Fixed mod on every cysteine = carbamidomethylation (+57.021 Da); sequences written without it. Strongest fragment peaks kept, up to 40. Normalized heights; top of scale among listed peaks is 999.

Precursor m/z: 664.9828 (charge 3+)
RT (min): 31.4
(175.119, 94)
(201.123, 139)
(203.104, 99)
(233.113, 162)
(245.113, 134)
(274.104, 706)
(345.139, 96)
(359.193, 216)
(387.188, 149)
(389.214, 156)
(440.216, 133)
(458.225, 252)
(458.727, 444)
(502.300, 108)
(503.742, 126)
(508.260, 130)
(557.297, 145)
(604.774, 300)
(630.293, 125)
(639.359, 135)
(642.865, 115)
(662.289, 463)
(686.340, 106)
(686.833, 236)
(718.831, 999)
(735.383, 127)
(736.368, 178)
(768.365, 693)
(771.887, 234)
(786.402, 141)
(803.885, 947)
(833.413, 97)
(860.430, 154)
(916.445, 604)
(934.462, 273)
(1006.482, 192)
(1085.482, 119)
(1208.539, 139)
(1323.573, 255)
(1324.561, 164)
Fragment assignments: y1 (175.12) | y3 (389.21) | y4 (502.30) | y5 (639.36) | y6 (786.40) | y8 (1006.48) | y8^2 (503.74) | y10 (1208.54) | y10^2 (604.77) | y11 (1323.57) | y11^2 (662.29) | y12^2 (718.83) | y13^2 (768.37) | y14^2 (803.89) | y15^2 (860.43) | b3 (274.10) | b4 (387.19) | b5 (458.23) | b6 (557.30) | y11-CH4SO^2 (630.29) | y12-CH4SO^2 (686.83) | y13-CH4SO^2 (736.37) | y14-CH4SO^2 (771.89) | b5-H2O (440.22) | a4 (359.19)
ID: TGDIAVIDSDGYM[Oxidation]HIVDR
ID confidence: secure
Theoretical neutral mass: 1991.9259 Da | Share of listed intensity explained: 72% | Backbone bonds with an ion: 12 of 17 | From protein: Long-chain-fatty-acid--CoA ligase (lcfB1, A0A0D8FUR8) | Protein positions: 431-448 | Protein's organism: Ferrimicrobium acidiphilum

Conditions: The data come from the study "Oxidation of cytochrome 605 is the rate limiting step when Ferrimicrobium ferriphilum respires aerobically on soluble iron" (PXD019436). The sample was obtained from Ferrimicrobium acidiphilum DSM 19497. Cells lysed in 1% SDS with sonication, reduced with TCEP, alkylated with iodoacetamide, chloroform-methanol precipitated, trypsin digested, SepPak cleaned, basic reverse phase fractionated into 12 fractions; nano C18 LC on Orbitrap Fusion, DDA HCD. Conditions of this sample: strain: DSM 19497; material: cells. The digest was prepared with trypsin. For these measurements the instrument was Orbitrap Fusion and fragmentation was done by HCD.